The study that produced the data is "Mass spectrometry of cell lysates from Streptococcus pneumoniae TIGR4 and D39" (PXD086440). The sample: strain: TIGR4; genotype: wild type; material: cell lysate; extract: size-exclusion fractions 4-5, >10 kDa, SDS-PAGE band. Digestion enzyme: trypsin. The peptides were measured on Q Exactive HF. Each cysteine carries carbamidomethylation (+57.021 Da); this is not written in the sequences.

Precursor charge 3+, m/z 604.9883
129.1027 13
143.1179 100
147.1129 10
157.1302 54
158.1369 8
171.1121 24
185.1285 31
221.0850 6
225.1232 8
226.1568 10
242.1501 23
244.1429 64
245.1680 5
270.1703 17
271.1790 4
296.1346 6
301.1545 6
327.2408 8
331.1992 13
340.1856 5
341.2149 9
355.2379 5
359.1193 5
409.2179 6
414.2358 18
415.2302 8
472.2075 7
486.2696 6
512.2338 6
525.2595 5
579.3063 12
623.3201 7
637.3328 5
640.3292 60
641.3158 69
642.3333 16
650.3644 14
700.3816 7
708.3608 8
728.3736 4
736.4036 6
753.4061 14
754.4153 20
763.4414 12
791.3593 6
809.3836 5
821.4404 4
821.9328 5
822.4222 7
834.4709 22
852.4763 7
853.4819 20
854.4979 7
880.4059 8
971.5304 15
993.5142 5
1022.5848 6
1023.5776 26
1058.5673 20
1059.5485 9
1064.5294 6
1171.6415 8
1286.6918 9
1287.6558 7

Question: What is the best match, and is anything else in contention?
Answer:
1) AVGDALDLSHALAFTSPK (prob. 99%)

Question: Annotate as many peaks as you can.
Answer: 129.1027 (y(1)-H2O); 143.1179 (a(2)); 147.1129 (y(1)); 171.1121 (b(2)); 226.1568 (y(2)-H2O); 296.1346 (int. SHA); 331.1992 (y(3)); 409.2179 (int. LSHA); 414.2358 (y(4)-H2O); 486.2696 (y(9)++); 579.3063 (y(5)); 700.3816 (y(13)++); 763.4414 (y(7)); 821.9328 (y(16)++); 834.4709 (y(8)); 971.5304 (y(9)); 1058.5673 (y(10)); 1171.6415 (y(11)); 1286.6918 (y(12))

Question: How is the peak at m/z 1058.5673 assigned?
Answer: The m/z 1058.5673 peak is y(10), meaning the last 10 residues (SHALAFTSPK), charge 1+.

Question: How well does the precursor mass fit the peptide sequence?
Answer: Computed m/z 604.9879, giving +0.7 ppm error.